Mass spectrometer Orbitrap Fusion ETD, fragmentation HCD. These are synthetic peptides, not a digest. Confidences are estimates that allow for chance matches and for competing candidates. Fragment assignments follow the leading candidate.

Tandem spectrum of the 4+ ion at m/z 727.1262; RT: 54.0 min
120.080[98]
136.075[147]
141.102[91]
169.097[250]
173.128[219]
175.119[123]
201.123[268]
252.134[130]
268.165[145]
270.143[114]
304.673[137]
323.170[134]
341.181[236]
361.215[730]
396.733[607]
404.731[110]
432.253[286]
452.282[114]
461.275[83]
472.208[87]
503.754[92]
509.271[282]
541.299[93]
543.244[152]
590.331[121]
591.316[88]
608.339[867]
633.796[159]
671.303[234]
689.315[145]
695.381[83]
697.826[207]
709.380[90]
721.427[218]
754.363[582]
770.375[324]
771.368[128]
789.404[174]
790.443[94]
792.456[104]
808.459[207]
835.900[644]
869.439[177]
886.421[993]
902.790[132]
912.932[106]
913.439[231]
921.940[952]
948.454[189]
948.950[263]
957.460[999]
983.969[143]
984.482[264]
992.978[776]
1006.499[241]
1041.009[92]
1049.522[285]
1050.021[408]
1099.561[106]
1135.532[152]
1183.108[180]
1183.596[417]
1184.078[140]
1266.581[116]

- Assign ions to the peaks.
  Y immonium 136.08 | internal PA-CO 141.10 | internal PA 169.10 | a2 173.13 | y1 175.12 | b2 201.12 | internal PAT-H2O 252.13 | internal PAV 268.17 | internal PAT 270.14 | internal PATA 341.18 | internal PAVLA 452.28 | y3 472.21 | y8^2 503.75 | internal PATAPA 509.27 | b6 541.30 | y4 543.24 | y10^2 633.80 | y5 671.30 | y11-NH3^2 689.32 | y11^2 697.83 | b8 709.38 | y12^2 754.36 | y6 770.38 | y6+i 771.37 | b9-H2O 790.44 | b9 808.46 | y13^2 835.90 | y7 869.44 | y14^2 886.42 | y15-H2O^2 912.93 | y15-H2O^2+i 913.44 | y15^2 921.94 | y16-H2O^2 948.45 | y16-NH3^2 948.95 | y16^2 957.46 | y17-H2O^2 983.97 | y17-H2O^2+i 984.48 | y17^2 992.98 | y8 1006.50 | y18-NH3^2 1041.01 | y18^2 1049.52 | y18^2+i 1050.02 | y9 1135.53 | y21^2 1183.11 | y21^2+i 1183.60 | y10 1266.58

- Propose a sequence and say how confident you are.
  1) LSPATAPAVLAAATYLQMEHVVQAC[Carbamidomethyl]HR: 0.99

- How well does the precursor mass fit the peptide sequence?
  That is an error of +0.6 ppm, since the calculated m/z is 727.1257.

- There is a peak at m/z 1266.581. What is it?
  m/z 1266.581 = y10; the last 10 residues (MEHVVQACHR), charge 1+.